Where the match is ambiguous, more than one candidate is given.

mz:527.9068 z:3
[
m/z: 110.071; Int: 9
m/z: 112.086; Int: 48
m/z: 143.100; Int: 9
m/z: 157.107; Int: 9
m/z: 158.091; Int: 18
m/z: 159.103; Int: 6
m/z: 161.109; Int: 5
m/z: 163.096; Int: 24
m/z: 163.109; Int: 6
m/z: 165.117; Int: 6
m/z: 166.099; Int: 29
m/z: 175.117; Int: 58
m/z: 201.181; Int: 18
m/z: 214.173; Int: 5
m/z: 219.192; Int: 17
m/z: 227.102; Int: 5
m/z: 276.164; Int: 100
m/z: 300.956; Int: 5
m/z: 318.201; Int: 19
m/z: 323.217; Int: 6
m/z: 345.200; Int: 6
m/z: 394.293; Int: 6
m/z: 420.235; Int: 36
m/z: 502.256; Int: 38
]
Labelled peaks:
112.086: imm. R-17
157.107: y1-18
158.091: y1-17
175.117: y1
227.102: internal-PE
276.164: y2
420.235: b1
502.256: y4
What it could be:
1) [+304.2054]-DRS[+79.9663]RT[+79.9663]PETR, probability 0.95
Chemical formula: C50[13C]7H102N21[15N]O26P2; Theoretical neutral mass: 1580.7016 Da; Mass error: -1.9 ppm; Intensity explained: 64%; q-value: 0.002; Protein match: Splicing factor SRp54 (Srp54, O61646); Position in protein: 465-473; Order not shown by the fragments: R2-T5, P6-E7

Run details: The sample was prepared from Drosophila melanogaster. Recorded for this sample: material: male reproductive system (testis, accessory gland, ejaculatory duct, ejaculatory bulb); extract: TiO2 phosphopeptide enrichment; mixed conditions: Wolbachia wMel-infected and uninfected males, 3 replicates each. The protease used was trypsin. Spectra from Q Exactive HF, fragmentation method HCD.